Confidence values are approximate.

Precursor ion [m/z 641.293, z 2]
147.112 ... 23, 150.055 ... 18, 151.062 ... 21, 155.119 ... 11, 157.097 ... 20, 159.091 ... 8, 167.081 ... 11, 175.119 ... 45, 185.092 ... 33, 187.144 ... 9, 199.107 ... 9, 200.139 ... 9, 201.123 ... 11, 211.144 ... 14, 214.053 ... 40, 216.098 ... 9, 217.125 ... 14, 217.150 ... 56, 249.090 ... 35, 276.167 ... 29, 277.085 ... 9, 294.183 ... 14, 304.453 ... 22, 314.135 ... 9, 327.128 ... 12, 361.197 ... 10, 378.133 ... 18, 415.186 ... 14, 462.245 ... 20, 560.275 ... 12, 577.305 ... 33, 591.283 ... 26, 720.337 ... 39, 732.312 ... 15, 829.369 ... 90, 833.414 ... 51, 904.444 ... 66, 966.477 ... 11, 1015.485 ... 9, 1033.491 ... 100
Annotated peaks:
- y1, 175.119
- y2, 361.197
- y3, 462.245
- y4, 591.283
- y5, 720.337
- y6, 833.414
- y7, 904.444
- y8, 1033.491
- b2, 249.090
- b3, 378.133
- y8-H2O, 1015.485
- b2-CH4SO, 185.092
- b3-CH4SO, 314.135
- int M[Oxidation]E, 277.085
- immonium W, 159.091
Candidate sequences:
* TM[Oxidation]EALEETWR, 99%
Modifications: oxidation on M2; Elemental formula: C54H84N14O20S; Bonds covered: 8 of 9; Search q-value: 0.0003; From protein: Spectrin alpha chain, non-erythrocytic 1 (SPTAN1, Q13813); Location: 2171-2180; Species: Homo sapiens; Precursor neutral mass: 1280.571 Da; Termini: one end was not made by the enzyme

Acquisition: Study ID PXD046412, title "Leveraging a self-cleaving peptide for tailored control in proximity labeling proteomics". The sample was taken from Homo sapiens. Sample details: material: cells; extract: streptavidin pull-down of biotinylated proteins. Proteins were cut into peptides with trypsin. Note that the instrument was Q Exactive HF. The software merged each recognised isotope cluster into one peak at charge 1.